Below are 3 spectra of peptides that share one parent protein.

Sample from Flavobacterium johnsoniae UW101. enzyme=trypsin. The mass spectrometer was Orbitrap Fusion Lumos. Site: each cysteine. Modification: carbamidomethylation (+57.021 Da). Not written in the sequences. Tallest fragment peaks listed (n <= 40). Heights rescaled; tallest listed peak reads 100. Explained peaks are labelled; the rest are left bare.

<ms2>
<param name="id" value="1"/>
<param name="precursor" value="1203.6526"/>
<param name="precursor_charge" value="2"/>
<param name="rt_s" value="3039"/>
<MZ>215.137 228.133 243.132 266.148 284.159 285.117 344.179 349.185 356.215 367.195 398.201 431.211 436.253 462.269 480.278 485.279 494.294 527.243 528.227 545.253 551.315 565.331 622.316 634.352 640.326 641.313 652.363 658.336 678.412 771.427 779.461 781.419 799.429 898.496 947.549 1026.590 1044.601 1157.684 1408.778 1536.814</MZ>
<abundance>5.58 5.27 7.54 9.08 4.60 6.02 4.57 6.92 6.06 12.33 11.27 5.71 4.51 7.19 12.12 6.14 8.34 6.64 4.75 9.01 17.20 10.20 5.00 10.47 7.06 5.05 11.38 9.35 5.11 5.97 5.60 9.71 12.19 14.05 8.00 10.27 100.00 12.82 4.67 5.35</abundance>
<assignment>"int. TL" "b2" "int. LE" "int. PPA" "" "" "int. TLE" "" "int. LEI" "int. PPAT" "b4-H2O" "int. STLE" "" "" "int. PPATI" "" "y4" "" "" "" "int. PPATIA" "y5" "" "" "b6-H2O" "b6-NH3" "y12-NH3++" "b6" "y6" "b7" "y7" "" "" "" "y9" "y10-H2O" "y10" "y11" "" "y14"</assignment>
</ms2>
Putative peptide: INSTLEIVESYLPPATIATFVK
Estimated confidence: probable
Other contenders: INSTELIVESYLPPATIATFVK, outside chance

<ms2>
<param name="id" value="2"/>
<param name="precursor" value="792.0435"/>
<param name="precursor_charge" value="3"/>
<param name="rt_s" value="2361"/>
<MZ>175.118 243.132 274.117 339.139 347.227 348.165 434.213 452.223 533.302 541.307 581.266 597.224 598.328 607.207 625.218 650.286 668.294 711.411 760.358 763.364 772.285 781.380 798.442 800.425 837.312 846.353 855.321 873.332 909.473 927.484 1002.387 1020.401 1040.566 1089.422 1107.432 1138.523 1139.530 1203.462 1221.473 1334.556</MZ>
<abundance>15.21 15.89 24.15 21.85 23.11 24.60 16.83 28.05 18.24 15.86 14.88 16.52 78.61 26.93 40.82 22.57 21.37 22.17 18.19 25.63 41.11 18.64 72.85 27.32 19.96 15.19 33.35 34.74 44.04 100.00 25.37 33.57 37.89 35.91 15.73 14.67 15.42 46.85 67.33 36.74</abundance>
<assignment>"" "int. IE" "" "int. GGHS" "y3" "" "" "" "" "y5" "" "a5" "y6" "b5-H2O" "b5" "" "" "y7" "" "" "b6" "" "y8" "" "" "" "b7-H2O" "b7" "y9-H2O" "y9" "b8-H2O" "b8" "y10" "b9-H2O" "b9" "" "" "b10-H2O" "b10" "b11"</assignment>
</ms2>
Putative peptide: EDNEHFTFSNLIESIGGHSIK
Estimated confidence: secure

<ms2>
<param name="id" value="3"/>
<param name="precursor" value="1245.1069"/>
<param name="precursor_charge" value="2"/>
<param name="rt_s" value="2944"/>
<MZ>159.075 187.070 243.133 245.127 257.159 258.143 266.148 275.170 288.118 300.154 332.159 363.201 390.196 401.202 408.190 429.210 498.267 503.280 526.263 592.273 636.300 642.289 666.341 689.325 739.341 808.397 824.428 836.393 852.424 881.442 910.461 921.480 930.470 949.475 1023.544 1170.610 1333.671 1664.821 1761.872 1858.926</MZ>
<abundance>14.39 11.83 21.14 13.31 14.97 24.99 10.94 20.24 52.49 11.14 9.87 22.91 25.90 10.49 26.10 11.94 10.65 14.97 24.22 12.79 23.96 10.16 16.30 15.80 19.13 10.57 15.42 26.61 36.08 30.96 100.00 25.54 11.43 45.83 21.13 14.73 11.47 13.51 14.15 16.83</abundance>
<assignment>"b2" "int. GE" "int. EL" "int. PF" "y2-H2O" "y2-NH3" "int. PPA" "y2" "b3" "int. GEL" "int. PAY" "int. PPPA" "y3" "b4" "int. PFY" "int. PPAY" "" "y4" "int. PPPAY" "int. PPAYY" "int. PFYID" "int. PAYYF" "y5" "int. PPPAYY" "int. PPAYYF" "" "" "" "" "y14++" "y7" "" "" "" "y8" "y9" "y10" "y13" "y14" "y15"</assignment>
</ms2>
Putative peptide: TGELETPPPAYYFLPFYIDQK
Estimated confidence: secure

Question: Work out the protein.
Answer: Uncharacterized protein (Fjoh_1153, A5FKT6).

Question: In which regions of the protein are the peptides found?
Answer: TGELETPPPAYYFLPFYIDQK (124-144), INSTLEIVESYLPPATIATFVK (203-224), EDNEHFTFSNLIESIGGHSIK (361-381).

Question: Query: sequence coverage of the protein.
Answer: Sequence coverage: 64/566 residues, 11%.